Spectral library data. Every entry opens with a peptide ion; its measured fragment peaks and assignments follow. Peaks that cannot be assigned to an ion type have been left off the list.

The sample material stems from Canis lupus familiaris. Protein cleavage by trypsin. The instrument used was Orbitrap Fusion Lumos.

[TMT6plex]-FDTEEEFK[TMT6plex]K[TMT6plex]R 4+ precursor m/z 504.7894
1. 102.055(27) E immonium
2. 120.080(30) F immonium
3. 175.119(56) y1
4. 230.170(94) intact tag
5. 297.217(10) y3+++
6. 377.240(14) b1
7. 436.807(13) y3-NH3++
8. 492.266(100) b2
9. 518.857(9) y4++
10. 565.320(12) a3
11. 574.863(19) y5-NH3++
12. 593.314(39) b3
13. 647.899(26) y6++
14. 694.357(16) a4
15. 712.422(11) y7++
16. 722.357(47) b4
17. 811.949(20) y9-NH3++
18. 851.398(19) b5
19. 980.440(20) b6
20. 1019.678(43) y4-NH3
21. 1036.703(29) y4
22. 1165.746(49) y5
23. 1277.768(27) y6-NH3
24. 1294.788(60) y6
25. 1524.881(83) y8
26. 1639.909(54) y9
27. 1842.013(12) b9
Confidence: high

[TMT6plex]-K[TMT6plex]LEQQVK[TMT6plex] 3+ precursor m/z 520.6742
1. 230.170(100) intact tag
2. 350.759(16) b2++
3. 376.276(58) y1
4. 475.344(36) y2
5. 514.671(6) prec-H2O+++
6. 559.433(14) a1
7. 586.378(10) y3-NH3
8. 587.428(27) b1
9. 603.402(18) y3
10. 672.517(20) a2
11. 713.453(8) y4-H2O
12. 714.435(12) y4-NH3
13. 731.462(19) y4
14. 801.559(21) a3
15. 829.556(54) b3
16. 842.490(6) y5-H2O
17. 860.505(17) y5
18. 929.620(22) a4
19. 957.613(29) b4
20. 973.589(17) y6
21. 1057.678(32) a5
22. 1085.673(42) b5
23. 1184.743(15) b6
Confidence: high

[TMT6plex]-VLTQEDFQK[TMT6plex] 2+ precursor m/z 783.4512
1. 120.081(2) F immonium
2. 230.171(100) intact tag
3. 301.244(20) a1
4. 329.239(37) b1
5. 376.276(34) y1
6. 414.325(3) a2
7. 442.324(22) b2
8. 487.310(4) y2-NH3
9. 504.336(11) y2
10. 543.372(8) b3
11. 651.405(28) y3
12. 671.432(4) b4
13. 766.433(10) y4
14. 800.470(7) b5
15. 895.476(9) y5
16. 915.501(27) b6
17. 1023.534(7) y6
18. 1062.568(8) b7
19. 1124.580(14) y7
20. 1190.624(7) b8
21. 1237.666(19) y8
Confidence: high

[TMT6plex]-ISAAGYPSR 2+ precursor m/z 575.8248
1. 136.076(14) Y immonium
2. 175.118(22) y1
3. 230.169(85) intact tag
4. 315.259(12) a1
5. 342.176(24) y3-NH3
6. 359.203(6) y3
7. 430.284(7) b2
8. 473.327(100) a3
9. 501.324(6) b3
10. 572.363(7) b4
11. 629.381(37) b5
12. 650.322(10) y6
13. 721.363(8) y7
14. 764.449(18) a6
15. 792.443(36) b6
16. 808.393(32) y8
Confidence: high

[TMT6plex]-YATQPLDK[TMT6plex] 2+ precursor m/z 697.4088
1. 230.170(100) intact tag
2. 365.239(17) a1
3. 376.276(69) y1
4. 393.234(25) b1
5. 464.269(15) b2
6. 565.321(20) b3
7. 693.374(29) b4
8. 701.441(56) y4
9. 1018.540(24) b7
Confidence: fairly high